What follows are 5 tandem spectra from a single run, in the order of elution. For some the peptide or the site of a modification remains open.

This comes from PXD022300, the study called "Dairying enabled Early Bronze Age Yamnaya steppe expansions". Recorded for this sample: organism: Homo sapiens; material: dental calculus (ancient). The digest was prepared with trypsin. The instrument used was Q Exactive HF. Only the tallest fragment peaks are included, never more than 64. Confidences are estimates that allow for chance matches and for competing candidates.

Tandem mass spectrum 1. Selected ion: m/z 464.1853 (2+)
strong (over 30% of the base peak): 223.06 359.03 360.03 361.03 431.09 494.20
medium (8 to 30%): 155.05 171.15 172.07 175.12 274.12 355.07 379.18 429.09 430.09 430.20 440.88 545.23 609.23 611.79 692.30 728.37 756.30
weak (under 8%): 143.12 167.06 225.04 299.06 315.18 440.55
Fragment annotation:
175.12: y1+
379.18: y3+
494.20: y4+
609.23: y5+
756.30: y6+
172.07: b2+
315.18: y3-CH4SO+
430.20: y4-CH4SO+
545.23: y5-CH4SO+
692.30: y6-CH4SO+
155.05: b2-NH3+
Candidate sequences:
  GNFDDGM[+15.9949]R: fairly confident, 95%
Modified residues: oxidation on M7
Calculated monoisotopic mass: 926.3552 Da
Mass error: +0.9 ppm
Bond coverage: 5 of 7
Residues whose order the peaks leave open: G1-N2, G6-M7

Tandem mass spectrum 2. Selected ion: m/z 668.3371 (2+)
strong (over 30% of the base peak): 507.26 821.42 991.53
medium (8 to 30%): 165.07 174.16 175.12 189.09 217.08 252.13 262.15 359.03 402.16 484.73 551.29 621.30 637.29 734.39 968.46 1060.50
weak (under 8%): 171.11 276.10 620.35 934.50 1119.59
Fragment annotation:
175.12: y1+
507.26: y4+
620.35: y5+
734.39: y6+
821.42: y7+
934.50: y8+
991.53: y9+
1119.59: y10+
217.08: b2+
402.16: b4+
551.29: y10-H2O++
189.09: a2+
171.11: internal-GI
Candidate sequences:
  SEQGISNIGFQR: confident, 99%
Modified residues: none
Calculated monoisotopic mass: 1334.6579 Da
Mass error: +1.3 ppm
Bond coverage: 8 of 11
Residues whose order the peaks leave open: S1-E2, G9-Q11

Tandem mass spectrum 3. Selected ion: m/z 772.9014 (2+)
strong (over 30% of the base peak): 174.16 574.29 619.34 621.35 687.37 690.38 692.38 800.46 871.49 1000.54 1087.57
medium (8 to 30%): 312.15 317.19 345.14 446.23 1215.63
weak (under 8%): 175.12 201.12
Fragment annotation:
175.12: y1+
317.19: y3+
446.23: y4+
574.29: y5+
687.37: y6+
800.46: y7+
871.49: y8+
1000.54: y9+
1087.57: y10+
1215.63: y11+
201.12: b2+
312.15: b3-H2O+
345.14: internal-SEQ
Candidate sequences:
  ISEQSEALLQEAAR: confident, 99%
Modified residues: none
Calculated monoisotopic mass: 1543.7842 Da
Mass error: +2.6 ppm
Bond coverage: 11 of 13
Residues whose order the peaks leave open: I1-S2

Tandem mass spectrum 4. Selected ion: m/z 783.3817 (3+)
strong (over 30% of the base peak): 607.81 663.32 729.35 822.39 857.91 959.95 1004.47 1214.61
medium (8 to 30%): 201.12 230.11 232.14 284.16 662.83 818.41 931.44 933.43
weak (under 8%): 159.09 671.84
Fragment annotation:
232.14: y2+
818.41: y7+
933.43: y8+
1004.47: y9+
1214.61: y11+
607.81: y11++
671.84: y12++
729.35: y13++
822.39: y14++
857.91: y15++
931.44: y16++
959.95: y17++
201.12: b2+
662.83: y12-H2O++
663.32: y12-NH3++
284.16: b3-H2O+
230.11: internal-TQ
159.09: immonium W
Candidate sequences:
  LSTQGFAWDQPIADNNTKEGR: confident, 99%
Modified residues: none
Calculated monoisotopic mass: 2347.1193 Da
Mass error: +1.7 ppm
Bond coverage: 12 of 20
Residues whose order the peaks leave open: L1-S2, T3-Q4, P11-I12, N15-E19, G20-R21

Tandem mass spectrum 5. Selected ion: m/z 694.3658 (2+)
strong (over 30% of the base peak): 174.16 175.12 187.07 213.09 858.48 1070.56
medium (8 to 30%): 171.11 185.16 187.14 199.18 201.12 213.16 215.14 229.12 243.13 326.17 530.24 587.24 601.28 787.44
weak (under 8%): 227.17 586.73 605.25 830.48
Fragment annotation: no assignments
Candidate sequences: none found